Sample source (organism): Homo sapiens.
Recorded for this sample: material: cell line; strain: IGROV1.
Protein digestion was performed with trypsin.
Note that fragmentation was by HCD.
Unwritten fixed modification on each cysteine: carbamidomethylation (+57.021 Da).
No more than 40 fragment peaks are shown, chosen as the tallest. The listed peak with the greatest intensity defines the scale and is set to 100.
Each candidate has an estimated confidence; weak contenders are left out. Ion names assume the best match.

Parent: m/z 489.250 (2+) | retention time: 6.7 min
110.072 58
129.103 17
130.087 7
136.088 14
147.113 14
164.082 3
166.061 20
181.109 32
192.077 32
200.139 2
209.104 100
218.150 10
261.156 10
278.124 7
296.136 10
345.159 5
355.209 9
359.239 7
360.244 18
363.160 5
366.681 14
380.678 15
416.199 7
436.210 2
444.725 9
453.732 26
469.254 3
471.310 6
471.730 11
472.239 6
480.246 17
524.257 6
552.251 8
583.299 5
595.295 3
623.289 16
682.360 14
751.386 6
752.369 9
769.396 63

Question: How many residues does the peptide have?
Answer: 9 amino acid residues.

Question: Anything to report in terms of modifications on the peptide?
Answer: No modification to report.

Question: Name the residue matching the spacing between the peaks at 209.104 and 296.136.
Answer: The two peaks differ by 87.032; this matches serine (S), residue mass 87.032.

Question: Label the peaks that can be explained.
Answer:
mz,ion
110.07,Imm-H
129.10,y1-H2O
130.09,y1-NH3
147.11,y1
181.11,a2
200.14,y2-H2O
209.10,b2
218.15,y2
278.12,b3-H2O
296.14,b3
355.21,y3
380.68,b7²⁺
416.20,b8²⁺
444.73,y8-H2O²⁺
453.73,y8²⁺
469.25,y4
480.25,precursor-H2O²⁺
583.30,y5
595.30,a6
623.29,b6
682.36,y6
751.39,y7-H2O
752.37,y7-NH3
769.40,y7

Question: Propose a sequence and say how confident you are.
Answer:
#1 AHSVNNHAK (confident)

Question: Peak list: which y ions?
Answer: y1, y2, y3, y4, y5, y6, y7 and y8.